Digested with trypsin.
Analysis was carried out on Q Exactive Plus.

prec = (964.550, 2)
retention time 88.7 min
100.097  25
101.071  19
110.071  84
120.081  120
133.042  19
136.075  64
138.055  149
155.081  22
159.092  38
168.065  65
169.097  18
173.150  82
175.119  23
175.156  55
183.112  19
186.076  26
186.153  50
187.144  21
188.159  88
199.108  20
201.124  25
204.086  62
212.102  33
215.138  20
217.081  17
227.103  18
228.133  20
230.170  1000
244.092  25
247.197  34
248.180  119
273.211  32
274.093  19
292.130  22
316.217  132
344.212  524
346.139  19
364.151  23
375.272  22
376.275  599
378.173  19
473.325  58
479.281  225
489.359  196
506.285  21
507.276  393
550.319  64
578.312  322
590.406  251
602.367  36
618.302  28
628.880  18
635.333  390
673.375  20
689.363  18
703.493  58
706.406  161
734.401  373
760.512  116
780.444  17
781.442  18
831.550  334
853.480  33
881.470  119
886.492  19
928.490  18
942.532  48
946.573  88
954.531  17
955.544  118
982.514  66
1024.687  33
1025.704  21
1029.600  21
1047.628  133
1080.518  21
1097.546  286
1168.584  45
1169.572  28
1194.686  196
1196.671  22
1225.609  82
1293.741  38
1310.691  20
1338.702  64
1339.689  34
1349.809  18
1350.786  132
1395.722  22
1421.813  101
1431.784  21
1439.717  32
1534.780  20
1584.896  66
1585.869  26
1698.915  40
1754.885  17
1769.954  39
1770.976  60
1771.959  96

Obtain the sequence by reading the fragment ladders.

Precursor m/z = 964.550, charge = 2+, neutral mass = 1927.085 Da.

y series read C-terminus first; origin at water plus a proton (19.018):
y1 376.275: +357.257 = K(+229.16)
y2 489.359: +113.084 = L/I
y3 590.406: +101.047 = T
y4 703.493: +113.087 = L/I
y5 760.512: +57.019 = G
y6 831.550: +71.038 = A
y7 946.573: +115.023 = D
y8 1047.628: +101.055 = T
y9 1194.686: +147.058 = F
y 1350.786: +156.100 = a gap consistent with R, or G + V
y 1421.813: +71.027 = A
y 1584.896: +163.083 = Y
Beyond the last y ion, up to the whole peptide (MH+): 343.20 = N with the terminal +229.16

Reading from the N-terminal end, the b series starts at a proton (1.007):
b1 344.212: +343.205 = N with the terminal +229.16
b2 507.276: +163.064 = Y
b3 578.312: +71.036 = A
b4 635.333: +57.021 = G
b5 734.401: +99.068 = V
b6 881.470: +147.069 = F
b7 982.514: +101.044 = T
b8 1097.546: +115.032 = D
b9 1168.584: +71.038 = A
b10 1225.609: +57.025 = G
b11 1338.702: +113.093 = L/I
The last b ion falls 571.38 short of MH+ minus water, which corresponds to an unresolved gap

For the matched peptide, (+229.16)-NYAGVFTDAGLTLK(+229.16), the calculated mass is 1927.082 Da. Note that the steps do not separate L from I.

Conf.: confident, 99%
What each peak is: Imm-F at 120.081 | Imm-Y at 136.075 | int LT-CO at 187.144 | int LT at 215.138 | int TD at 217.081 | int AGV at 228.133 | intact tag at 230.170 | int DAG at 244.092 | int YAG at 292.130 | a1 at 316.217 | b1 at 344.212 | int FTD-H2O at 346.139 | int FTD at 364.151 | y1 at 376.275 | a2 at 479.281 | y2 at 489.359 | b2 at 507.276 | a3 at 550.319 | b3 at 578.312 | y3 at 590.406 | b4-NH3 at 618.302 | b4 at 635.333 | y4 at 703.493 | a5 at 706.406 | b5 at 734.401 | y5 at 760.512 | y6 at 831.550 | a6 at 853.480 | b6 at 881.470 | y7 at 946.573 | precursor-H2O++ at 955.544 | b7 at 982.514 | y8-H2O at 1029.600 | y8 at 1047.628 | b8-NH3 at 1080.518 | b8 at 1097.546 | b9 at 1168.584 | y9 at 1194.686 | b10 at 1225.609 | a11 at 1310.691 | b11 at 1338.702 | y11 at 1350.786 | y12 at 1421.813 | b12 at 1439.717 | y13 at 1584.896